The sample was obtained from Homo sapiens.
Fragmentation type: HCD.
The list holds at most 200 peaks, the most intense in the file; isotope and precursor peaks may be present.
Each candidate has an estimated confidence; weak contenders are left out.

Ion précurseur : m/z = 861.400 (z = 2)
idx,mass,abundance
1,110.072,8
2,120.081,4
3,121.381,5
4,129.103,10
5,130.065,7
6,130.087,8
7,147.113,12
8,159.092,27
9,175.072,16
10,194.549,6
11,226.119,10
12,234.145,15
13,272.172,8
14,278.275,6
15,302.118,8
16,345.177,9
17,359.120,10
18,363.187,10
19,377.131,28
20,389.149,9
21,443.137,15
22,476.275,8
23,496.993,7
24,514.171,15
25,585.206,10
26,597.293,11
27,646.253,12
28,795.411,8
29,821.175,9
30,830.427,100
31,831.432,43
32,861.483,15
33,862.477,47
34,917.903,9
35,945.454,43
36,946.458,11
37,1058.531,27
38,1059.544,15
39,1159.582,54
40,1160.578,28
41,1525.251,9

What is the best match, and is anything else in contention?
SSSDWTLDPQELESK
Match probability: 99%

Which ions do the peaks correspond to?
129.103 -> y1-H2O | 130.087 -> y1-NH3 | 147.113 -> y1 | 159.092 -> imm W | 175.072 -> b2 | 226.119 -> internal-PQ | 234.145 -> y2 | 345.177 -> y3-H2O | 359.120 -> b4-H2O | 363.187 -> y3 | 377.131 -> b4 | 389.149 -> internal-SDW | 476.275 -> y4 | 597.293 -> internal-PQELE | 646.253 -> b6-H2O | 830.427 -> y7 | 831.432 -> y7 iso1 | 945.454 -> y8 | 946.458 -> y8 iso1 | 1058.531 -> y9 | 1059.544 -> y9 iso1 | 1159.582 -> y10 | 1160.578 -> y10 iso1

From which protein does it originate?
Kynurenine--oxoglutarate transaminase 3 (KYAT3, Q6YP21), residues 189 to 203.

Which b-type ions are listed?
b2 and b4.

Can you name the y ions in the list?
y1, y2, y3, y4, y7, y8, y9 and y10.

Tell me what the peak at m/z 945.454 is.
The signal at m/z 945.454 corresponds to y8, namely the last 8 residues (DPQELESK), charge 1+.